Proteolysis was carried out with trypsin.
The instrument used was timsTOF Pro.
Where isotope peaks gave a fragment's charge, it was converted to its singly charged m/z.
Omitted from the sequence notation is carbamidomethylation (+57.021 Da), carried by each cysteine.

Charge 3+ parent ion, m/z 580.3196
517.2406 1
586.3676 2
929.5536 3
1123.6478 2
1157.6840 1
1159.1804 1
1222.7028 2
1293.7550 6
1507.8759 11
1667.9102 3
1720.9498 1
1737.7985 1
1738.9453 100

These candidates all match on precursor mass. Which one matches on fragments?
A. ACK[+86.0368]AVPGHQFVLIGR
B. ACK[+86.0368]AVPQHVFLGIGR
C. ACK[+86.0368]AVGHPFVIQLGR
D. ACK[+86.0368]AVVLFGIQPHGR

ACK[+86.0368]AVGHPFVIQLGR, choice C. Ion types: b and y; matched: 6 for A, 6 for B, 8 for C and 6 for D.

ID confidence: probable, 90%
Interpreted peaks:
ion	m/z
b4	517.2406
y5	586.3676
y8	929.5536
y10	1123.6478
y11	1222.7028
y12	1293.7550
y13	1507.8759
y14	1667.9102
p	1738.9453